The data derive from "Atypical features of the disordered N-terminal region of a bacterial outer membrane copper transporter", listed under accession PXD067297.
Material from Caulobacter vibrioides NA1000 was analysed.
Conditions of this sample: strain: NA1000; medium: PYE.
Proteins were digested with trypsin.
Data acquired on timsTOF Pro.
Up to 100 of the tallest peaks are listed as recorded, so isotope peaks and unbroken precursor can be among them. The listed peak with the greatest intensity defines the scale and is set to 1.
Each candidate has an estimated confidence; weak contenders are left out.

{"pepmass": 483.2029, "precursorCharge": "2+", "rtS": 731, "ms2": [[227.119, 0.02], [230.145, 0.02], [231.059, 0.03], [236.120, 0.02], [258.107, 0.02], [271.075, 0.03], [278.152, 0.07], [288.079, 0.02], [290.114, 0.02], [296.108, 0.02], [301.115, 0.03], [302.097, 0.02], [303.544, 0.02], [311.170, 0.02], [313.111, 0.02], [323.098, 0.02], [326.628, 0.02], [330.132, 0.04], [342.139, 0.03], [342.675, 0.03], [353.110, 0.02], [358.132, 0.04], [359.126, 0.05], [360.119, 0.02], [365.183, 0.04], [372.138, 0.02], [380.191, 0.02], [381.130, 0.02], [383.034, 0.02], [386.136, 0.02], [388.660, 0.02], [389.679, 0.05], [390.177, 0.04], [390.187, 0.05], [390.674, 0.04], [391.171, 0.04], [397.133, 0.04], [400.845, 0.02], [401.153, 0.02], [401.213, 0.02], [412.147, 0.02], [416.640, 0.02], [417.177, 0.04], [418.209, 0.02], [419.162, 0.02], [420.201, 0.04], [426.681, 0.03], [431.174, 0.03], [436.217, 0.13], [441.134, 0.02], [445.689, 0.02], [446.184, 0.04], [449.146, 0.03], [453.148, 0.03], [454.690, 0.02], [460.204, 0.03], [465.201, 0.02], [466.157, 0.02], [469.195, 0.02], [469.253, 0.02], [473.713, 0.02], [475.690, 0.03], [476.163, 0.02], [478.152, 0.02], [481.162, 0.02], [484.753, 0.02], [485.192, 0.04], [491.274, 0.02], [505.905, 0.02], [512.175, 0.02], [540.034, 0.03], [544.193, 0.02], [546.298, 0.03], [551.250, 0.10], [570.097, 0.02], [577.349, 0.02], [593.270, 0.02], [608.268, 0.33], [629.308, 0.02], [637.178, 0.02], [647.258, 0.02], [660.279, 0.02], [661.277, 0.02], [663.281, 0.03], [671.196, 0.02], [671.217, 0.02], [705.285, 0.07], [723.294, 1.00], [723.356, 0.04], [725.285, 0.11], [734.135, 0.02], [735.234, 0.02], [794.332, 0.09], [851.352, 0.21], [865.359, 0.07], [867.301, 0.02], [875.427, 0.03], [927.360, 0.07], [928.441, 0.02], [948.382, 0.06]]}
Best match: GGGADGDASMK (confidence 0.99)
Mods: none
Monoisotopic mass: 964.3920 Da
Precursor error: -0.8 ppm
Backbone bonds with an ion: 9 of 10
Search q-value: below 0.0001
From protein: Pyruvate, phosphate dikinase (CCNA_01538, A0A0H3C7L8)
Peptide ends: one end was not made by the enzyme
Labelled peaks: 278.152: y2, 288.079: internal DGD, 290.114: internal ASM, 301.115: internal GGAD, 358.132: b5, 365.183: y3, 388.660: y8-18^2, 417.177: y9-18^2, 418.209: y4-18, 436.217: y4, 445.689: y10-18^2, 454.690: y10^2, 512.175: b7-18, 551.250: y5, 608.268: y6, 705.285: y7-18, 723.294: y7, 794.332: y8, 851.352: y9